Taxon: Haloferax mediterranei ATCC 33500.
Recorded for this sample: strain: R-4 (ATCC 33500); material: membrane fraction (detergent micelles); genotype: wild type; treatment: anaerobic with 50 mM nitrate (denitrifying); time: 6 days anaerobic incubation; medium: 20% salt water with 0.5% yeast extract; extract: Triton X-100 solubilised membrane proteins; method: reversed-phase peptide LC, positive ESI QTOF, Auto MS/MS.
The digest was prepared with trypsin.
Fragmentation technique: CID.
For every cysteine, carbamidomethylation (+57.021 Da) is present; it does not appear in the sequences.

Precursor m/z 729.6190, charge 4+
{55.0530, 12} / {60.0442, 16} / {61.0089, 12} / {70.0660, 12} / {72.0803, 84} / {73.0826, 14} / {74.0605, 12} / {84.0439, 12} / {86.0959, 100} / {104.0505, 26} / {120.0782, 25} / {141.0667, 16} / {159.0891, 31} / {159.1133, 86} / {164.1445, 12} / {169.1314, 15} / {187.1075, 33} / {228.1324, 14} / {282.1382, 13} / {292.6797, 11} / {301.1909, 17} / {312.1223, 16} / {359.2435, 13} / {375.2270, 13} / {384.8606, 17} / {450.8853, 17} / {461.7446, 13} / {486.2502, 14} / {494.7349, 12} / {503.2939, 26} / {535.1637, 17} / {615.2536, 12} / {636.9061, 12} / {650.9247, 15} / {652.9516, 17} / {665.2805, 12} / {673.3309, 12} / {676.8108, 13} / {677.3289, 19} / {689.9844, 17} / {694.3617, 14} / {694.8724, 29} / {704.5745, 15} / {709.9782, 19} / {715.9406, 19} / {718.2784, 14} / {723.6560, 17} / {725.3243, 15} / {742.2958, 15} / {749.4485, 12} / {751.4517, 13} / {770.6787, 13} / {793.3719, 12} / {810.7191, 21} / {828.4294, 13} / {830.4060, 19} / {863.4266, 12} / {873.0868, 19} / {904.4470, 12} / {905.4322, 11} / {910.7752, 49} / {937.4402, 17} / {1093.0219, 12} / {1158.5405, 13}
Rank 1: not identified